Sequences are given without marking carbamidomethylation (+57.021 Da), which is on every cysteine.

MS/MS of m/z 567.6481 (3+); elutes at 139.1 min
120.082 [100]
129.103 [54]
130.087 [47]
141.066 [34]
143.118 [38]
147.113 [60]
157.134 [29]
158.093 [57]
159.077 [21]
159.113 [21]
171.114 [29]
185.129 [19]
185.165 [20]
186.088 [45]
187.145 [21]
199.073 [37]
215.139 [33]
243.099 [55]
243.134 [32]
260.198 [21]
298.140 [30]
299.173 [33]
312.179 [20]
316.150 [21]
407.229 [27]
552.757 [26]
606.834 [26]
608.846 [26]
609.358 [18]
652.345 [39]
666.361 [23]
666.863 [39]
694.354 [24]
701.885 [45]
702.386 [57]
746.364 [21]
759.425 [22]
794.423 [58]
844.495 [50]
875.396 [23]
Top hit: NAIAN[Deamidated]ASTLAEVERLK
Assignment confidence: 0.90
Also possible: none close
Modified residues: deamidation on N5
Calculated mass: 1699.9105 Da
Precursor error: +7.1 ppm
Explained intensity: 37%
Cleavages seen: 7 of 15
Source protein: U2 small nuclear ribonucleoprotein A' (SNRPA1, P09661)
Taxon: Homo sapiens
Marked peaks:
120.082 [100] <?>
129.103 [54] <y1-H2O+>
130.087 [47] <y1-NH3+>
141.066 [34] <?>
143.118 [38] <?>
147.113 [60] <y1+>
157.134 [29] <?>
158.093 [57] <a2+>
159.077 [21] <?>
159.113 [21] <?>
171.114 [29] <?>
185.129 [19] <?>
185.165 [20] <?>
186.088 [45] <b2+>
187.145 [21] <?>
199.073 [37] <?>
215.139 [33] <?>
243.099 [55] <?>
243.134 [32] <?>
260.198 [21] <y2+>
298.140 [30] <?>
299.173 [33] <b3+>
312.179 [20] <?>
316.150 [21] <?>
407.229 [27] <?>
552.757 [26] <?>
606.834 [26] <?>
608.846 [26] <y11++>
609.358 [18] <?>
652.345 [39] <?>
666.361 [23] <y12++>
666.863 [39] <?>
694.354 [24] <?>
701.885 [45] <y13++>
702.386 [57] <y13++ iso1>
746.364 [21] <?>
759.425 [22] <?>
794.423 [58] <?>
844.495 [50] <y7+>
875.396 [23] <?>

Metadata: Taxon: Homo sapiens. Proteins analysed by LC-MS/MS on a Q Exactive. Experimental condition: method: Q Exactive, LC-MS/MS. Enzyme used for proteolysis: trypsin. Fragmentation: HCD.